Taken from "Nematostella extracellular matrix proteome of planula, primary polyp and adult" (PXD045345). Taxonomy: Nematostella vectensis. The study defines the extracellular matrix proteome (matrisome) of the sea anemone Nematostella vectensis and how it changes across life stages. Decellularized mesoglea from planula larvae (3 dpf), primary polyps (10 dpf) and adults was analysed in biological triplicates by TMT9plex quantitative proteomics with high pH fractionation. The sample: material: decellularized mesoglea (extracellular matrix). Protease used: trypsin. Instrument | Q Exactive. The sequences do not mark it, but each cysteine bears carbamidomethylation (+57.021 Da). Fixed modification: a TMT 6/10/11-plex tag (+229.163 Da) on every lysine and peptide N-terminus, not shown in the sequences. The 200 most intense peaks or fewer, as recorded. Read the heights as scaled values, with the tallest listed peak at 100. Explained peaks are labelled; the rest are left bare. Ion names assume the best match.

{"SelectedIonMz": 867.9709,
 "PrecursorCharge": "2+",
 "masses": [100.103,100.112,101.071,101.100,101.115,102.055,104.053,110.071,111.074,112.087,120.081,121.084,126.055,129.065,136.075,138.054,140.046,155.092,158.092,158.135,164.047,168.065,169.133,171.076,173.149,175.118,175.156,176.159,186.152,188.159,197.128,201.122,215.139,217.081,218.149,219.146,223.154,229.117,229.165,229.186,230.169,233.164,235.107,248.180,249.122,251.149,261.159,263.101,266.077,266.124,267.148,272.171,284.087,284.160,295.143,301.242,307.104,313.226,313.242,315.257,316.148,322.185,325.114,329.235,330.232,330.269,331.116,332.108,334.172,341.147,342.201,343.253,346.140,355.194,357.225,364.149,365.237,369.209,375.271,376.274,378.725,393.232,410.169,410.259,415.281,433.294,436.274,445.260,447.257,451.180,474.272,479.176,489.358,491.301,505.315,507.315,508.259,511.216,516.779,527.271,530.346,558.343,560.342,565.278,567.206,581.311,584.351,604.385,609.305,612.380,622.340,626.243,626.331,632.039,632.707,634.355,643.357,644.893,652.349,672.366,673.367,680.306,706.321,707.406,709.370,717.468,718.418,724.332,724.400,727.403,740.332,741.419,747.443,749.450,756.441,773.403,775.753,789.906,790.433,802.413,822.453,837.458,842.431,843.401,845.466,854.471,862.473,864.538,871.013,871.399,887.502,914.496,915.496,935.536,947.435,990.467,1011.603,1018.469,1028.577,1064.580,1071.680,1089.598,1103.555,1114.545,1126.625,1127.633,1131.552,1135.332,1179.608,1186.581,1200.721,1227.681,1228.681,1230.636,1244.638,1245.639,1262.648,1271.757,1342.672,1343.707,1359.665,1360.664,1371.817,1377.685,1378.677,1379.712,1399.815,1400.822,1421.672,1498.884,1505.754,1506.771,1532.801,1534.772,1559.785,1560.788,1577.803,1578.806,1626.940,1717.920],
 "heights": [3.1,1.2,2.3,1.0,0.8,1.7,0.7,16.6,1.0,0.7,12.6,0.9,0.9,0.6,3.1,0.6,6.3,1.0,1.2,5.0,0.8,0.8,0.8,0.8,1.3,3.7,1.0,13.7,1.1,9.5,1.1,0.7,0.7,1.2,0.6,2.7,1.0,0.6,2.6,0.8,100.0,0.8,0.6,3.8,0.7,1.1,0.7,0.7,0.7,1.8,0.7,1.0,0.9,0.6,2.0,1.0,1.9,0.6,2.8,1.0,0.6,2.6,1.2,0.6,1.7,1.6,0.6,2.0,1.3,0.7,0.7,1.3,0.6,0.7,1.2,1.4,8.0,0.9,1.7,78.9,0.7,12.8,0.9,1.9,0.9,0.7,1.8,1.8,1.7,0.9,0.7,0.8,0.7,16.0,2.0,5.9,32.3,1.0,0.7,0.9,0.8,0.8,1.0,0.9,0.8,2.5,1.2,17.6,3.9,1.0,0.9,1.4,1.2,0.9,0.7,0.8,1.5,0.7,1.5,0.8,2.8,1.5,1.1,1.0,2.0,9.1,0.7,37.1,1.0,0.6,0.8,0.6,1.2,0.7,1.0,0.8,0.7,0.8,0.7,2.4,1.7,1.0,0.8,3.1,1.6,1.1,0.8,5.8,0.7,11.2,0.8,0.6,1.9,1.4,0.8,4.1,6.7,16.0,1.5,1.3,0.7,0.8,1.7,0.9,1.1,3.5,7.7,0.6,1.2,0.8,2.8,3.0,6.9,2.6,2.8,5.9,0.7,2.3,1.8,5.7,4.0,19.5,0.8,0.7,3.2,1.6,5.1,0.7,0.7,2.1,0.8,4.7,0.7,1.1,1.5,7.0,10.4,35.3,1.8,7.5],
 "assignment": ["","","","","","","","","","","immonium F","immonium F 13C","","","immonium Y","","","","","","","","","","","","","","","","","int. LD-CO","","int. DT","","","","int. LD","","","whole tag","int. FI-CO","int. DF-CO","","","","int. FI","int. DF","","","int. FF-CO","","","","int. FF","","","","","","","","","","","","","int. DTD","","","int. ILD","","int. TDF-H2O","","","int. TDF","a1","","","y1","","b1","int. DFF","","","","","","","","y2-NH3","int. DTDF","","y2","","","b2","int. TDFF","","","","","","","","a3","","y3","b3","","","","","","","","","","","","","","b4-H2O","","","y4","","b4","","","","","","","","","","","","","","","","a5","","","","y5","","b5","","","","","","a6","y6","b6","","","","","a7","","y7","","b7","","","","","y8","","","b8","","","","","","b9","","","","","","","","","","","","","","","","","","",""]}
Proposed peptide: YDTDFFILDK
Probability: 99%
Alternatives: none
PTMs: only the fixed ones
Molecular formula: C77[13C]8H125N13[15N]2O23
Calculated mass: 1733.9282 Da
Share of listed intensity explained: 55%
Bonds covered: 9 of 9
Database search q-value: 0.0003
Protein match: Aspartate--tRNA ligase, cytoplasmic (NEMVEDRAFT_v1g205625, A7S265)
Order not fixed by the main ion series: none